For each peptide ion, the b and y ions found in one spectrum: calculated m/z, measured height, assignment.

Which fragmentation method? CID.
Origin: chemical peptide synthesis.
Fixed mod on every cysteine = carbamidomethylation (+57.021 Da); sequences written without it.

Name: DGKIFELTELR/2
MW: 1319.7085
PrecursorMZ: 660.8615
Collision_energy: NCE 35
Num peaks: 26
281.155 2 b5²⁺
288.203 13 y2
301.151 9 b3
316.192 1 y5²⁺
380.714 1 y6²⁺
402.219 1 b7²⁺
414.235 33 b4
417.246 5 y3
452.742 1 b8²⁺
454.248 1 y7²⁺
510.790 1 y8²⁺
517.264 1 b9²⁺
518.293 14 y4
561.303 9 b5
603.348 40 y10²⁺
631.377 21 y5
690.346 6 b6
760.420 27 y6
803.430 6 b7
904.477 2 b8
907.488 100 y7
1020.572 47 y8
1033.520 7 b9
1146.604 3 b10
1148.667 1 y9
1205.689 1 y10

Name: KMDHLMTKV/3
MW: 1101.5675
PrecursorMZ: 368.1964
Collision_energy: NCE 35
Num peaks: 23
118.086 6 y1
188.088 1 b3²⁺
239.638 3 y4²⁺
246.181 7 y2
256.618 14 b4²⁺
260.143 1 b2
296.180 49 y5²⁺
313.160 20 b5²⁺
347.229 51 y3
364.710 1 y6²⁺
375.170 3 b3
378.680 4 b6²⁺
422.223 15 y7²⁺
429.204 8 b7²⁺
478.269 93 y4
487.744 100 y8²⁺
512.229 42 b4
591.353 16 y5
625.313 3 b5
728.412 1 y6
756.353 2 b6
843.439 1 y7
857.401 3 b7

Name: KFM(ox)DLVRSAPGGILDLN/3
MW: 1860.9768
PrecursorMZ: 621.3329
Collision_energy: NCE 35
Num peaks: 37
212.107 1 b3²⁺
246.145 2 y2
276.171 1 b2
326.162 1 b5²⁺
361.172 2 y3
423.206 1 b3
453.747 1 b7²⁺
474.256 5 y4
497.263 1 b8²⁺
532.781 14 b9²⁺
538.233 2 b4
556.807 4 y11²⁺
581.308 2 b10²⁺
587.340 1 y5
606.341 2 y12²⁺
638.329 2 b12²⁺
644.361 1 y6
651.317 1 b5
694.871 30 b13²⁺
701.383 1 y7
720.396 1 y14²⁺
750.385 1 b6
751.413 22 b14²⁺
793.914 1 y15²⁺
798.436 5 y8
808.927 55 b15²⁺
865.469 100 b16²⁺
867.448 4 y16²⁺
869.473 1 y9
906.487 1 b7
956.505 1 y10
993.519 1 b8
1064.556 1 b9
1112.606 1 y11
1161.609 1 b10
1211.674 1 y12
1275.651 1 b12

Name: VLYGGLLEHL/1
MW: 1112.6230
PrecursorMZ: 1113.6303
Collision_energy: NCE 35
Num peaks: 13
398.203 5 y3
433.245 1 b4
490.266 5 b5
511.287 10 y4
603.350 8 b6
624.372 3 y5
681.393 11 y6
716.434 12 b7
738.414 21 y7
845.477 23 b8
901.478 32 y8
982.536 100 b9
1014.562 5 y9